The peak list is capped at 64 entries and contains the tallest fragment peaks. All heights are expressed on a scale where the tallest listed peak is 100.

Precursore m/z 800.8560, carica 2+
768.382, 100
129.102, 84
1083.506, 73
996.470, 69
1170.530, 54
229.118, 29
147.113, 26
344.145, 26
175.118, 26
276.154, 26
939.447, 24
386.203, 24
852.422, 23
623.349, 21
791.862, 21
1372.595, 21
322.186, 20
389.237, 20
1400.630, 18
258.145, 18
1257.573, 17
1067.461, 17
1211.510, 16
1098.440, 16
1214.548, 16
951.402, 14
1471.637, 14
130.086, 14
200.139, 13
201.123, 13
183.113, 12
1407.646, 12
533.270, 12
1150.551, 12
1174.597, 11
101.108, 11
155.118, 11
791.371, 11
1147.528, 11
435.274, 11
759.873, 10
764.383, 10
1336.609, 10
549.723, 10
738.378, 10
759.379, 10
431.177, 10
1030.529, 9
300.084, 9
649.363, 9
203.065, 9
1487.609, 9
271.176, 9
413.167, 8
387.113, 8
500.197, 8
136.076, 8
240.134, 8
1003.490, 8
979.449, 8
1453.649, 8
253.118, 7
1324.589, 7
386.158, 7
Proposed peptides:
  LDDSSSGSNDSTLFR: high
Elemental formula: C64H101N19O29; Monoisotopic mass: 1599.7013 Da; Bond coverage: 13 of 14; From protein: Maspardin (AXG93_948s1240, A0A176VIW2); Neutral mass: 1599.697 Da; Residues whose order the peaks leave open: S11-T12
Peak assignments:
* 175.12 = y1
* 201.12 = a2
* 203.07 = internal DS
* 229.12 = b2
* 322.19 = y2
* 344.15 = b3
* 413.17 = b4-H2O
* 431.18 = b4
* 435.27 = y3
* 500.20 = b5-H2O
* 623.35 = y5
* 738.38 = y6
* 791.86 = p-H2O 2+
* 852.42 = y7
* 939.45 = y8
* 979.45 = y9-NH3
* 996.47 = y9
* 1083.51 = y10
* 1170.53 = y11
* 1257.57 = y12
* 1372.60 = y13
* 1487.61 = y14
Another precursor seems to contribute: KAADFSTDDM[Oxidation]ILEK, charge 2, m/z 800.38; its peaks: y1 147.11, b2 200.14, b3 271.18, y2 276.15, b4 386.20, y3 389.24, b5 533.27, y6 764.38, b9 951.40, b10 1098.44, y12 1400.63, b13 1453.65

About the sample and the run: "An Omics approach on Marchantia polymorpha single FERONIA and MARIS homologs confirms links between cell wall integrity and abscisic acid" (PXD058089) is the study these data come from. Species: Marchantia polymorpha. enzyme=trypsin. Measured on Q Exactive Plus (HCD).